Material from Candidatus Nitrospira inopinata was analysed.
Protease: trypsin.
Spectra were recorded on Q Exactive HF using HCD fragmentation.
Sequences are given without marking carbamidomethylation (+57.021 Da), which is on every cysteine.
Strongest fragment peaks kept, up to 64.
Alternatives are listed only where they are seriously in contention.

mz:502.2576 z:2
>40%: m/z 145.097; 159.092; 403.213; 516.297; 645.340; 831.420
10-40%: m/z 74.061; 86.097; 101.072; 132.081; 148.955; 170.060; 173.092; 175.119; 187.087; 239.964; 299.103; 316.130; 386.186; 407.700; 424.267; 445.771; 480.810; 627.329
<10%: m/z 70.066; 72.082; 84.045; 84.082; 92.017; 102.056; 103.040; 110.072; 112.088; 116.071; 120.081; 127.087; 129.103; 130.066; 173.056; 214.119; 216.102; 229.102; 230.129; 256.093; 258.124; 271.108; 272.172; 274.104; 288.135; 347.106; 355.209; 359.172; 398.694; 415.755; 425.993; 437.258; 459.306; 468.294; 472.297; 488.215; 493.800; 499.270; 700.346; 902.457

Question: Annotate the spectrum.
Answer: immonium P 70.066, a1 74.061, immonium E-H2O 84.045, immonium L/I 86.097, immonium E 102.056, immonium R-NH3 112.088, a2 145.097, immonium W 159.092, b2 173.092, y1 175.119, int PM 229.102, int AW-CO 230.129, int AW 258.124, int WE-CO 288.135, int WE 316.130, b3 359.172, y3-NH3 386.186, y3 403.213, y6-NH3(2+) 407.700, b4 488.215, y4-NH3 499.270, y4 516.297, y5-H2O 627.329, y5 645.340, y6 831.420, y7 902.457

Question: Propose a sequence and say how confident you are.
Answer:
#1 TAWEIPMR, 99%

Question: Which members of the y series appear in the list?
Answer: y1, y3, y4, y5, y6 and y7.